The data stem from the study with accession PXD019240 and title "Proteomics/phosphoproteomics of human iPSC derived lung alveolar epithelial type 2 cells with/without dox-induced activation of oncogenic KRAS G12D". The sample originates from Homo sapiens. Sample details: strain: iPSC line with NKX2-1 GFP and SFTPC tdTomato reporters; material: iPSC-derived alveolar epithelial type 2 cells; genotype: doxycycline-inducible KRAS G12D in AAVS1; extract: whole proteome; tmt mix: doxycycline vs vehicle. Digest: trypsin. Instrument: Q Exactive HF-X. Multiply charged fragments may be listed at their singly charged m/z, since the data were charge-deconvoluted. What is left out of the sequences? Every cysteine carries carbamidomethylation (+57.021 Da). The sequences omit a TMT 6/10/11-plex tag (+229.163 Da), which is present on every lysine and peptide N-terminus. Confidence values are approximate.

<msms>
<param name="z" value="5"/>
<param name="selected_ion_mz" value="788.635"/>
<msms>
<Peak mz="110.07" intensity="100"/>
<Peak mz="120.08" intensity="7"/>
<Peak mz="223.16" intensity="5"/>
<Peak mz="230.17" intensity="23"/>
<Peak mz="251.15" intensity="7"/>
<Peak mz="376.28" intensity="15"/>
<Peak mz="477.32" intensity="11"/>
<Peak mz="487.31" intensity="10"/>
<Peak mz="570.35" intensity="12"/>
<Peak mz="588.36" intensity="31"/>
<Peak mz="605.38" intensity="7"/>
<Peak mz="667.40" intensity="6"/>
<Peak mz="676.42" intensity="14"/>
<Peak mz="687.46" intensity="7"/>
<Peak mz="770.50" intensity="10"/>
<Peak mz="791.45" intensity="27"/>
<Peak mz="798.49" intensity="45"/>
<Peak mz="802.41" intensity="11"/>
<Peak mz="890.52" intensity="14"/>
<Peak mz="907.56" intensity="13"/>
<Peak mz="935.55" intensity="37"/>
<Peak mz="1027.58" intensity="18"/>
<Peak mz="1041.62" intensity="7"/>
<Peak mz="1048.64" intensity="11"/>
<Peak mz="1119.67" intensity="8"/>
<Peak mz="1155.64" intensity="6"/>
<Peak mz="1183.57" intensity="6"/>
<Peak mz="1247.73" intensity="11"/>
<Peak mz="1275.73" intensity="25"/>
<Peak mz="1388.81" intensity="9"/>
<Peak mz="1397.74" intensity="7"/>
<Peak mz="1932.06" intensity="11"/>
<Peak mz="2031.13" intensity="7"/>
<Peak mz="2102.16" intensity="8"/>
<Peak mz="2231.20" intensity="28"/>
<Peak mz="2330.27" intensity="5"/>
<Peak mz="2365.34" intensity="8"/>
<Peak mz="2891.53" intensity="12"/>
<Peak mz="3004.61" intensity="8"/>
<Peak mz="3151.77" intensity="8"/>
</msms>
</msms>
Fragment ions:
- 110.07: immonium H
- 798.49: b6
- 935.55: b7
- 588.36: b4
- 2231.20: b19
- 791.45: y5
- 230.17: tag ion
- 1027.58: y7
- 376.28: y1
- 890.52: y6
- 676.42: y4
- 907.56: a7
- 2891.53: y25
- 570.35: b4-H2O
- 1932.06: b16
- 477.32: y2
- 1048.64: b8
- 487.31: b3
- 770.50: a6
- 2102.16: b18
- 3004.61: y26
- 1119.67: b9
- 251.15: internal-LH
- 2031.13: b17
- 1397.74: y11
- 605.38: y3
- 667.40: b5-H2O
- 1155.64: y9
- 2330.27: b20
- 223.16: internal-LH-CO
Proposed peptide: SGLTPLHLAAQEDRVNVAEVLVNQGAHVDAQTK
Reliability: secure, 99%
Other candidates: -
Mods: only the fixed ones | Elemental formula: C165[13C]8H286N48[15N]2O54 | Monoisotopic mass: 3938.1380 Da | Matched intensity: 84% | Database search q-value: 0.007 | Protein's organism: Homo sapiens | Stretches of unproven order: S1-L3, P5-L6, A10-N16, L21-V22, N23-Q24, G25-A26